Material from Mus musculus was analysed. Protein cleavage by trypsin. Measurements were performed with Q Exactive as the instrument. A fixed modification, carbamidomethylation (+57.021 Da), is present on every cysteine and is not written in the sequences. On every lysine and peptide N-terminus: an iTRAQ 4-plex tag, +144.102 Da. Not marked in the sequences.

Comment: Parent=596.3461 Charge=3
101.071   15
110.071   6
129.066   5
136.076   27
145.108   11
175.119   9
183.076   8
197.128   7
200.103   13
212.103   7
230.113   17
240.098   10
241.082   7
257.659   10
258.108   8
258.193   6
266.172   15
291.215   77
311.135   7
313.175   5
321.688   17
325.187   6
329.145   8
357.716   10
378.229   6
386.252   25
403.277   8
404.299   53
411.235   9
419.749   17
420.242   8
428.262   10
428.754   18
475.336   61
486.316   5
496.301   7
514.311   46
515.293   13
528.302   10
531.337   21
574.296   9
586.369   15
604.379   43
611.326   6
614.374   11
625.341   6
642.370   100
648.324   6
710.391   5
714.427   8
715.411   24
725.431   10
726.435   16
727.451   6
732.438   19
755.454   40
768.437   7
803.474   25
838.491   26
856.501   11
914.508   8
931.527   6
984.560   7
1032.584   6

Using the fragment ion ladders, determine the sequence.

For the precursor at m/z 596.3461 in charge state 3+, the neutral mass is 1786.016 Da.

With water plus a proton (19.018) as the starting point, the y ladder from the C-terminus reads:
y1 291.215: +272.197 = K(+144.10)
y2 404.299: +113.084 = L/I
y3 475.336: +71.037 = A
y4 604.379: +129.043 = E
y5 732.438: +128.059 = Q
y6 803.474: +71.036 = A
y7 931.527: +128.053 = Q
y8 1032.584: +101.057 = T
Remainder from the last y ion to MH+: 754.44 = a gap, not read here

b series from the N-terminal end, starting value H+ (1.007):
b1 258.193: +257.186 = L/I with the terminal +144.10
b2 386.252: +128.059 = Q
b3 514.311: +128.059 = Q
b4 642.370: +128.059 = Q
b5 755.454: +113.084 = L/I
b6 856.501: +101.047 = T
b7 984.560: +128.059 = Q

Match = LQQQLTQAQEALK, mass (calc.) = 1786.019 Da. Caveat: nothing in these steps tells L from I.

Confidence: almost certain
Labelled peaks:
ion	m/z
b4	642.370
y1	291.215
y3	475.336
y2	404.299
b3	514.311
y4	604.379
b5	755.454
b6-H2O	838.491
y6	803.474
b2	386.252
y5-NH3	715.411
y5	732.438
int. TQ	230.113
imm(Q)	101.071
y4-H2O	586.369
int. QA	200.103
a4	614.374
cleaved tag	145.108
b6	856.501
int. QE-H2O	240.098
y5-H2O++	357.716
int. AQE	329.145
y5-H2O	714.427
int. QE	258.108
y7-NH3	914.508
b3-H2O	496.301
b7	984.560
int. TQ-H2O	212.103
int. AQE-H2O	311.135
b1	258.193
b4-NH3	625.341
y7	931.527
y8	1032.584
a3	486.316